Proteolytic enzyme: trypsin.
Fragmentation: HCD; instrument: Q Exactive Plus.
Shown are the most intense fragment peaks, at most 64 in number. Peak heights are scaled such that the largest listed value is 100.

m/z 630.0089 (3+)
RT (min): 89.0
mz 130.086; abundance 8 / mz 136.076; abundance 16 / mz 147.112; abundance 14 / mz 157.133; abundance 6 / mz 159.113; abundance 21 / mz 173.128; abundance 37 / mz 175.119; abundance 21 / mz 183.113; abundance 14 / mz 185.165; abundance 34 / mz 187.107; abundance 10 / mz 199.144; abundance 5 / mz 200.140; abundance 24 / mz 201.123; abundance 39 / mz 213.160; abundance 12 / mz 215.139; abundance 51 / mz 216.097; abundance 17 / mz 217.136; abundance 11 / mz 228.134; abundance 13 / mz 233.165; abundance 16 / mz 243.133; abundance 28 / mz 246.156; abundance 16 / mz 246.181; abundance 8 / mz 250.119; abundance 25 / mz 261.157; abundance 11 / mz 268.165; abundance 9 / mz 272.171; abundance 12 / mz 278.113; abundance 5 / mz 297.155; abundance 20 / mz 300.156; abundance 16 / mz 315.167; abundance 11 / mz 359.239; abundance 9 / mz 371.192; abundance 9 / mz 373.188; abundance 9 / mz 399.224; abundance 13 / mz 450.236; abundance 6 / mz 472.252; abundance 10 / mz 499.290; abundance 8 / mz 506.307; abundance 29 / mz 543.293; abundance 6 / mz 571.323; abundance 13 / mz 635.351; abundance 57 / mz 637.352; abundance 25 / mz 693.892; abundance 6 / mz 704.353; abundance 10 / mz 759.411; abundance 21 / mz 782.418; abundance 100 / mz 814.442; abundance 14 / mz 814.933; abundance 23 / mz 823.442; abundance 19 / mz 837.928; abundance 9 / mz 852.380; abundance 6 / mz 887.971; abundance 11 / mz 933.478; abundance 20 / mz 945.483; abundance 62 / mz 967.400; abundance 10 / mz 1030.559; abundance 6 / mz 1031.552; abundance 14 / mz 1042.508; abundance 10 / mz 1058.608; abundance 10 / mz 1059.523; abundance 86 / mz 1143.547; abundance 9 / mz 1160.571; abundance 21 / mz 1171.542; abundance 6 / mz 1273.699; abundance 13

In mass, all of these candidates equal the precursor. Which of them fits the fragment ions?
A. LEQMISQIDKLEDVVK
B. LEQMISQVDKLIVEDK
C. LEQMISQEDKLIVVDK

Candidate A. Matching b and y ions: 12 for A, 10 for B and 10 for C.

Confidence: very strong
Fragment matches: 147.112 [y(1)]; 246.181 [y(2)]; 173.128 [y(3)(2+)]; 1058.608 [y(9)]; 1273.699 [y(11)]; 637.352 [y(11)(2+)]; 693.892 [y(12)(2+)]; 759.411 [y(13)(2+)]; 823.442 [y(14)(2+)]; 887.971 [y(15)(2+)]; 243.133 [b(2)]; 371.192 [b(3)]; 130.086 [y(1)-NH3]; 814.442 [y(14)-H2O(2+)]; 814.933 [y(14)-NH3(2+)]; 215.139 [a(2)]; 373.188 [int QMI]
Apparently also in the isolation window: VTNYFEFIAR, charge 2, m/z 630.32; its peaks: 175.119 [y(1)]; 201.123 [b(2)]; 246.156 [y(2)]; 315.167 [b(3)]; 359.239 [y(3)]; 506.307 [y(4)]; 635.351 [y(5)]; 782.418 [y(6)]; 945.483 [y(7)]; 1059.523 [y(8)]; 1160.571 [y(9)]